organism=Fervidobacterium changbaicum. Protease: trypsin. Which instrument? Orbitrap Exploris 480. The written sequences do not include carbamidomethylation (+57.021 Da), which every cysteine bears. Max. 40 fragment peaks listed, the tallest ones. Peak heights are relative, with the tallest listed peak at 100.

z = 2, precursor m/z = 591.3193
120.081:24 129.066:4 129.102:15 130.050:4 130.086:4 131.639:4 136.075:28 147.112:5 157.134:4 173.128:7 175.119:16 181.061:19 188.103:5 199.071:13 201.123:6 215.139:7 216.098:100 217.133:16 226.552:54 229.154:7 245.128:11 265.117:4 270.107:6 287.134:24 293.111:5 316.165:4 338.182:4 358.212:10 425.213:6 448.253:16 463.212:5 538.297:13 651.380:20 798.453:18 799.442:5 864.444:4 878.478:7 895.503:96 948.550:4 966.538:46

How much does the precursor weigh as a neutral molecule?
Evaluating 2 × (m/z − 1.00728) gives 1180.624 Da.

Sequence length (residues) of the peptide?
Residues: 10.

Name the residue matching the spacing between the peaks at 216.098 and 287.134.
A gap of 71.036 fits alanine (A), residue mass 71.037.

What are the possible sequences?
* SQAPFLLSYR (prob. 99%)

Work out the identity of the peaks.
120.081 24 F immonium
129.066 4 n/a
129.102 15 n/a
130.050 4 n/a
130.086 4 n/a
131.639 4 n/a
136.075 28 Y immonium
147.112 5 n/a
157.134 4 n/a
173.128 7 internal-LS-28
175.119 16 y1
181.061 19 n/a
188.103 5 a2
199.071 13 b2-17
201.123 6 internal-LS
215.139 7 n/a
216.098 100 b2
217.133 16 internal-PF-28
226.552 54 n/a
229.154 7 n/a
245.128 11 internal-PF
265.117 4 n/a
270.107 6 b3-17
287.134 24 b3
293.111 5 n/a
316.165 4 internal-APF
338.182 4 y2
358.212 10 internal-PFL
425.213 6 y3
448.253 16 y7(2+)
463.212 5 n/a
538.297 13 y4
651.380 20 y5
798.453 18 y6
799.442 5 n/a
864.444 4 n/a
878.478 7 y7-17
895.503 96 y7
948.550 4 n/a
966.538 46 y8

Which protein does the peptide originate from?
Acetyl-CoA C-acetyltransferase (CBS1_09230, A0ABX5QTQ4), residues 117 to 126.

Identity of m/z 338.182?
The ion at m/z 338.182 is y2, corresponding to the last 2 residues (YR), charge 1+.

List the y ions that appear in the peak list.
y1, y2, y3, y4, y5, y6, y7 and y8.

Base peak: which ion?
Ion b2 is the peak at m/z 216.098: the first 2 residues (SQ), charge 1+.